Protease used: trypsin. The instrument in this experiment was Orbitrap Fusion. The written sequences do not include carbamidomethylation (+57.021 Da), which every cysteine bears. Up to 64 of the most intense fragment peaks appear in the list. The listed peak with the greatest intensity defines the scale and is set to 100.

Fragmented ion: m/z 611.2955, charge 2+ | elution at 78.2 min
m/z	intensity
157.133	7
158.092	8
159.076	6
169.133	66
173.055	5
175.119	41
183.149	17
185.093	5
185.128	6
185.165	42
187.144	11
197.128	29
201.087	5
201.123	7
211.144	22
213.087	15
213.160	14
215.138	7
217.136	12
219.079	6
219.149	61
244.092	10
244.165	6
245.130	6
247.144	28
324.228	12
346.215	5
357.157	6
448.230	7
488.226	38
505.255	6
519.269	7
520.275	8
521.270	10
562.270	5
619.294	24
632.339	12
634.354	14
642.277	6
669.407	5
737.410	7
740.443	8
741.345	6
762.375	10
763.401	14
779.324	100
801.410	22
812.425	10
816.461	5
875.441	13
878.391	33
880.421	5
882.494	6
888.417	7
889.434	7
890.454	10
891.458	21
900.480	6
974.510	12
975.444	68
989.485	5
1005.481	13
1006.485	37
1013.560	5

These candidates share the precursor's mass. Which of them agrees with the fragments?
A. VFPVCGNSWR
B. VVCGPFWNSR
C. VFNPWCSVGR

A
Matches among the b and y ions: 9 for A, 2 for B and 4 for C.

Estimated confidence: very high
Fragment assignments: y(6) 779.324 | y(8) 975.444 | PV-CO internal 169.133 | a(2) 219.149 | y(1) 175.119 | y(8)++ 488.226 | y(7) 878.391 | PV internal 197.128 | b(2) 247.144 | y(5) 619.294 | y(1)-NH3 158.092 | y(3) 448.230 | PVC internal 357.157 | FP internal 245.130 | y(4) 562.270